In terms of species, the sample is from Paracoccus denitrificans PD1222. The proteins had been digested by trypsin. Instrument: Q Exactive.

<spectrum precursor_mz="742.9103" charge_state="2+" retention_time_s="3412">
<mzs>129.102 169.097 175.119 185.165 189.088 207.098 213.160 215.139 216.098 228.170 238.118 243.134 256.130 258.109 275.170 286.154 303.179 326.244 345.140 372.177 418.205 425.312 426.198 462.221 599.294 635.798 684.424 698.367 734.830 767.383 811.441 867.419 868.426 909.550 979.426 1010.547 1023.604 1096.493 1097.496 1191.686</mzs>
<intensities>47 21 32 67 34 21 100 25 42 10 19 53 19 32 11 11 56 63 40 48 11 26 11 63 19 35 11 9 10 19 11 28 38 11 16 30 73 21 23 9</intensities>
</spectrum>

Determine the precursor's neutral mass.
Evaluating 2 × (m/z − 1.00728) gives 1483.806 Da.

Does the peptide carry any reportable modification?
No.

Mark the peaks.
213.160 = b2, 1023.604 = b10, 185.165 = a2, 462.221 = y5, 326.244 = b3, 189.088 = y2-H2O, 425.312 = b4, 207.098 = y2, 238.118 = internal-PAS-H2O, 256.130 = internal-PAS, 909.550 = b9, 1191.686 = b12

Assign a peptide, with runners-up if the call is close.
VLLVKPAGMNPASTS, probability 99%

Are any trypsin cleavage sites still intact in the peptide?
None.

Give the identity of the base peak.
The signal at m/z 213.160 is annotated b2: the first 2 residues (VL), charge 1+.

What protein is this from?
Uncharacterized protein (Pden_1219, A1B1D0), residues 209 to 223.